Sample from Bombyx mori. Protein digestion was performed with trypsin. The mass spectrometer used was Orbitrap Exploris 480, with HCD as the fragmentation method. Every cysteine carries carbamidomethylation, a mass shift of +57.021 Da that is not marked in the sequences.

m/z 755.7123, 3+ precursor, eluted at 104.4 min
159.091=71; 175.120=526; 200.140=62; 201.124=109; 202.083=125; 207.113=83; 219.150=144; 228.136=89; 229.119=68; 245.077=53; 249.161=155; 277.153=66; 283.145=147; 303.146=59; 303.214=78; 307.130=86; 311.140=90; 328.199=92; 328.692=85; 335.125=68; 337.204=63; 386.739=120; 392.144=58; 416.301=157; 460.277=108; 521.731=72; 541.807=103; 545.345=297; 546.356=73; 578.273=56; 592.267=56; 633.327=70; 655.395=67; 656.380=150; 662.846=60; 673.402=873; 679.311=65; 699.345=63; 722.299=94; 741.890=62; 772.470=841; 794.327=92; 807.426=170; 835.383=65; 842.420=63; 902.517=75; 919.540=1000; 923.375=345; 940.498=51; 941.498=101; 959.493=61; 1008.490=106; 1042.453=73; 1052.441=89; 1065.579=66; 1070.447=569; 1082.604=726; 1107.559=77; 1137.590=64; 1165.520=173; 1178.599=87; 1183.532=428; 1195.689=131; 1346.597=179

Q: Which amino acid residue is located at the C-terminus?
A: Arginine, R.

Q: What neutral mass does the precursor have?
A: The value is 2264.115 Da, the product of (m/z − 1.00728) and 3.

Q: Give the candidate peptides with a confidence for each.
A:
- GGSFSDKDEFLYFVQELKR (confident, 99%)

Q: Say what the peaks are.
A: y1+ at 175.12, y2+ at 303.21, y3+ at 416.30, y4+ at 545.35, y5+ at 673.40, y5++ at 337.20, y6+ at 772.47, y6++ at 386.74, y7+ at 919.54, y7++ at 460.28, y8+ at 1082.60, y8++ at 541.81, y9+ at 1195.69, b3+ at 202.08, b7+ at 679.31, b8+ at 794.33, b9+ at 923.38, b10+ at 1070.45, b11+ at 1183.53, b11++ at 592.27, b12+ at 1346.60, y3-NH3++ at 200.14, y5-H2O+ at 655.40, y5-NH3+ at 656.38, y5-H2O++ at 328.20, y5-NH3++ at 328.69, y7-NH3+ at 902.52, y8-NH3+ at 1065.58, b10-H2O+ at 1052.44, b11-H2O+ at 1165.52, a10+ at 1042.45, internal-VQ at 228.14, internal-DE at 245.08, internal-LY-CO at 249.16, internal-LY at 277.15, internal-YF-CO at 283.15, internal-YF at 311.14, internal-DEF at 392.14

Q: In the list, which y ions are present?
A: y1, y2, y3, y4, y5, y6, y7, y8 and y9.

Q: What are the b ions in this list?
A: b3, b7, b8, b9, b10, b11 and b12.

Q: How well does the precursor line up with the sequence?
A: The deviation from the calculated m/z of 755.7111 is +1.6 ppm.